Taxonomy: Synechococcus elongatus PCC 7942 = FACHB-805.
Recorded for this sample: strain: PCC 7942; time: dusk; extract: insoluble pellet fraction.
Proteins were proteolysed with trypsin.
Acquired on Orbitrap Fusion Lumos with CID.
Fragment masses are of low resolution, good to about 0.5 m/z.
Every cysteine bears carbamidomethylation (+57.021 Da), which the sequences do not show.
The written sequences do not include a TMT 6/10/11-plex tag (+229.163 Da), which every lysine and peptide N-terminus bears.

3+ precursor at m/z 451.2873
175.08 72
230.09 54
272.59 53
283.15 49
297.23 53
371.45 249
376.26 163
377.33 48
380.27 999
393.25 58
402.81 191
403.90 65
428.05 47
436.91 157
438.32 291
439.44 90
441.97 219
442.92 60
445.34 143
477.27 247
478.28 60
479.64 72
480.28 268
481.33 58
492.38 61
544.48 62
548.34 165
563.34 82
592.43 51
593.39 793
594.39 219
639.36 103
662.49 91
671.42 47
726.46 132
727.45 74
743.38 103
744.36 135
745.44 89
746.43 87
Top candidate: IHLPNATK (99%)
Chemical formula: C56[13C]8H108N14[15N]2O15 | Monoisotopic mass: 1350.8389 Da | Precursor mass error: +0.9 ppm | Backbone bonds with an ion: 6 of 7 | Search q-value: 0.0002 | Order not shown by the fragments: I1-H2
Annotated peaks:
- 380.27: y(5)++
- 593.39: b(3)+
- 438.32: b(6)++
- 480.28: b(2)+
- 371.45: y(5)-H2O++
- 477.27: y(2)+
- 594.39: b(3)+ iso1
- 402.81: b(5)++
- 548.34: y(3)+
- 376.26: y(1)+
- 436.91: y(6)++
- 445.34: precursor-H2O+++
- 662.49: y(4)+
- 478.28: y(2)+ iso1
- 481.33: b(2)+ iso1
- 297.23: b(3)++
- 377.33: y(1)+ iso1